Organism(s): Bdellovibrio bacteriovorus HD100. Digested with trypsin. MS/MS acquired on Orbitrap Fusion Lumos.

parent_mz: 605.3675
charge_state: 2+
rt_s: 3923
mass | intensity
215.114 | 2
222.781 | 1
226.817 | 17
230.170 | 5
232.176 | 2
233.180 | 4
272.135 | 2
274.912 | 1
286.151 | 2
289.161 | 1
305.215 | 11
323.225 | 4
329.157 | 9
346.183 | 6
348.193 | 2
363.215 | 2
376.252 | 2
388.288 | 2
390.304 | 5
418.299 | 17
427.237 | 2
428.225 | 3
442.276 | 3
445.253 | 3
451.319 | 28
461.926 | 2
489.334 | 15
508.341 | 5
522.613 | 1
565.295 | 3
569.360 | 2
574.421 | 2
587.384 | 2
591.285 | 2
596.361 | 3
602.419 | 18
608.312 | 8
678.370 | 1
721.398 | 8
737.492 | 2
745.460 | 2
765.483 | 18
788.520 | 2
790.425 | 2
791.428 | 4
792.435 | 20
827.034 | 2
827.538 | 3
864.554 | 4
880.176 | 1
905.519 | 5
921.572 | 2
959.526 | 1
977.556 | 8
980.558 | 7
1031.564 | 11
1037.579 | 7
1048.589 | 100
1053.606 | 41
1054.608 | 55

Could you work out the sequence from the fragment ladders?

At charge 2+, a precursor m/z of 605.3675 gives a neutral mass of 1208.720 Da.

y series from the C-terminal end, starting value H2O + H+ (19.018):
y 289.161: +270.143 = maybe N + R; order not shown
y 346.183: +57.022 = G
y 445.253: +99.070 = V
y 608.312: +163.059 = Y
y 721.398: +113.086 = L/I
y 792.435: +71.037 = A
Gap from the last y ion to MH+: 417.29 = L/I with the terminal +304.21

b-ion ladder, read starting at the N-terminus, from a single proton (1.007):
b1 418.299: +417.292 = L/I with the terminal +304.21
b2 489.334: +71.035 = A
b3 602.419: +113.085 = L/I
b4 765.483: +163.064 = Y
b5 864.554: +99.071 = V
b6 921.572: +57.018 = G
Last b -> MH+ - H2O (whole peptide): 270.15 = maybe N + R; order not shown

These steps get as far as (tmtpro)-LALYVG[gap 270.143], leaving the gaps open. L is written for L/I.

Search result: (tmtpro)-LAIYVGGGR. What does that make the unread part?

Gap 270.143 -> GGR (270.144)
Calculated mass 1208.720 Da; observed 1208.720 Da.

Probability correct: 0.99
Assignments:
ion	m/z
y(3)	289.16
y(4)	346.18
y(5)	445.25
y(6)	608.31
y(7)	721.40
y(8)	792.44
b(1)	418.30
b(2)	489.33
b(3)	602.42
b(4)	765.48
b(5)	864.55
b(6)	921.57
y(2)-17	215.11
y(3)-17	272.14
y(4)-17	329.16
y(5)-17	428.23
y(6)-17	591.29
a(1)	390.30
a(3)	574.42
a(4)	737.49
parent-18(2+)	596.36
internal AIY	348.19
cleaved tag	305.22